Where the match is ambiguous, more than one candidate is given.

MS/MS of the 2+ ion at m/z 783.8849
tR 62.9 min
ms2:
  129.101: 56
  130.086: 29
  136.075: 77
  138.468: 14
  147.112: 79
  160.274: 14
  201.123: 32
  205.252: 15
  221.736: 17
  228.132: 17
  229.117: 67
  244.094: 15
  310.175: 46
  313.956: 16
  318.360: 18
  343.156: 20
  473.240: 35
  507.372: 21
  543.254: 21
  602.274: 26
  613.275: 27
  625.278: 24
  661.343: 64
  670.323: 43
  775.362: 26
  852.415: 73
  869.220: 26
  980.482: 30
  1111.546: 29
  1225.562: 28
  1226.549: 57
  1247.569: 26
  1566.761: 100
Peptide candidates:
  LDINMQHLEYYK [0.99]
Elemental formula: C71H107N17O21S
Error: +0.3 ppm
Cleavages seen: 7 of 11
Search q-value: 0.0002
Protein match: Male fertility factor kl5 (kl-5, Q5LJN5)
Position in protein: 379-390
Neutral mass: 1565.755 Da
Fragment ions: 147.112 y1, 310.175 y2, 473.240 y3, 602.274 y4, 980.482 y7, 1225.562 y9, 229.117 b2, 129.101 y1-H2O, 130.086 y1-NH3, 201.123 a2, 775.362 precursor-NH3²⁺, 1566.761 precursor, 228.132 internal IN, 543.254 internal HLEY, 136.075 immonium Y

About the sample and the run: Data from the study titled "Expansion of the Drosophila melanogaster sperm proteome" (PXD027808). Source species: Drosophila melanogaster. Proteomic analysis of sperm isolated from seminal vesicles of Drosophila melanogaster males to expand the sperm proteome. Sperm came from 7-day-old virgin and mated males, about 300 males pooled per replicate, with two biological replicates per condition planned. Sample details: strain: w1118; material: sperm from seminal vesicles; time: 7 days old; medium: cornmeal medium. The sample was digested using trypsin. Note that the instrument was Q Exactive.